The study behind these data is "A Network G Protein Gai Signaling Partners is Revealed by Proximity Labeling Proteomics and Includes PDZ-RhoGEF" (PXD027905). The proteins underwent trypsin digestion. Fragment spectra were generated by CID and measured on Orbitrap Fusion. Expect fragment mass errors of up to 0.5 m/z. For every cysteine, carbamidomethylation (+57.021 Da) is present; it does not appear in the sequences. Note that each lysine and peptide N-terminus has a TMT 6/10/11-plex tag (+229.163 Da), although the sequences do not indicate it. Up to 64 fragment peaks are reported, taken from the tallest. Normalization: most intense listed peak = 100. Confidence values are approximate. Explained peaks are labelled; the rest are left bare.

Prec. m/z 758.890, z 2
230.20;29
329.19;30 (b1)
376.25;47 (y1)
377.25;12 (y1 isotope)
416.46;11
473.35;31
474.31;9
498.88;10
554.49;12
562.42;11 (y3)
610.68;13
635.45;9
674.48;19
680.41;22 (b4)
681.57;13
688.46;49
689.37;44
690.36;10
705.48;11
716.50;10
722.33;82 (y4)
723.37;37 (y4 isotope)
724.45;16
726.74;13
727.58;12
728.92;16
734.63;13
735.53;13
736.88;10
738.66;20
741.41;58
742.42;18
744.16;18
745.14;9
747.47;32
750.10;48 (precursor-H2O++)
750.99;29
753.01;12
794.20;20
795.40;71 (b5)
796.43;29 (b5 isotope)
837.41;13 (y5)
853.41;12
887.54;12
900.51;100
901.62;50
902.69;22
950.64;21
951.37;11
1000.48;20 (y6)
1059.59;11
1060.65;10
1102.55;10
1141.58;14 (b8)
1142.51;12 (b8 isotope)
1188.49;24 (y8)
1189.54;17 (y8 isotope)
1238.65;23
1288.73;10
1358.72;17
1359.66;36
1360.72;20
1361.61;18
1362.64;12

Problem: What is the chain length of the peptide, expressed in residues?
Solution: The peptide has 9 residues.

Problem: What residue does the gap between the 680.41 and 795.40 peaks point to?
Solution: The interval measures 114.99 and matches aspartate (D), residue mass 115.03.

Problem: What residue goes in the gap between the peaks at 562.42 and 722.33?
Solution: Gap 159.91: cysteine (C) with carbamidomethylation, residue mass 160.03.

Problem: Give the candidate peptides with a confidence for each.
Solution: VSTYDCGEK (prob. 99%)

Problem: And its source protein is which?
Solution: Molybdenum cofactor sulfurase (MOCOS, Q96EN8), residues 681 to 689.

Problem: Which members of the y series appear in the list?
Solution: y1, y3, y4, y5, y6 and y8.

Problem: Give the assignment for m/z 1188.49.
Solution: m/z 1188.49 is due to y8, that is, the last 8 residues (STYDCGEK), charge 1+.